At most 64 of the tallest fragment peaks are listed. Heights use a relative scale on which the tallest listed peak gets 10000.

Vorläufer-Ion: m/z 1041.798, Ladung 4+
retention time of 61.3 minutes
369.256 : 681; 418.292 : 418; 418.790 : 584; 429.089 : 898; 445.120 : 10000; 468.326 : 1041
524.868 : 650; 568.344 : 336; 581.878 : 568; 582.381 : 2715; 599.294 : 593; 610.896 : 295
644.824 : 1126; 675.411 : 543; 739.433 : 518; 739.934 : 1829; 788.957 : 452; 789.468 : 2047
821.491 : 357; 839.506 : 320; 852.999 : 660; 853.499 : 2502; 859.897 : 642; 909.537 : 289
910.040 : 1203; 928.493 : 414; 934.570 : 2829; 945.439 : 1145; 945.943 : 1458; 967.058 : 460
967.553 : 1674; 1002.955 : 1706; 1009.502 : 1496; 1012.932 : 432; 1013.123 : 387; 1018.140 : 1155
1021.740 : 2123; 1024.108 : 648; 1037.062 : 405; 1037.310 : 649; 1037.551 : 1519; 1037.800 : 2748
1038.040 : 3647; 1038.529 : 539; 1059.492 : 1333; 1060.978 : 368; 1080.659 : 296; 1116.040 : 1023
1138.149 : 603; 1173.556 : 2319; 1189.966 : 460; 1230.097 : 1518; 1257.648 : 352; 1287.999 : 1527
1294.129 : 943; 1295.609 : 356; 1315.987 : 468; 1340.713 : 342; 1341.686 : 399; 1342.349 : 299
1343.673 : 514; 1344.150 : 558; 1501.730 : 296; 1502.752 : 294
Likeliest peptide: [+304.2054]-K[+304.2054]VVLDGEEVQIDILDTAGQEDYAAIRDNYFR
Conf.: 0.99
Calculated mass: 4163.1636 Da
Share of listed intensity explained: 54%
Cleavages seen: 17 of 30
Order not shown by the fragments: T16-D21, Y22-D27, N28-R31
Assignments:
1038.04: precursor-NH3^4 2nd isotope
1037.80: precursor-NH3^4 isotope
582.38: b5^2
853.50: b10^2
1173.56: y20^2
789.47: b9^2
739.93: b8^2
1002.96: y17^2
967.55: b12^2
1037.55: precursor-NH3^4
1230.10: y21^2
945.94: y16^2 isotope
1059.49: y18^2
910.04: b11^2
945.44: y16^2
644.82: y10^2
468.33: b3^2
1116.04: y19^2
1294.13: y22^2
369.26: b1^2
524.87: b4^2
1024.11: b13^2
1138.15: b15^2
599.29: y4
418.79: b2^2
675.41: b7^2
1343.67: y23^2
610.90: b6^2

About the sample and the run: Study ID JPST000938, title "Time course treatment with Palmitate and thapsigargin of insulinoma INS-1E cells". The sample comes from Rattus rattus. Sample conditions: material: INS-1E insulinoma cells; strain: INS-1E. The protease used was trypsin. Acquired on LTQ Orbitrap Velos with HCD.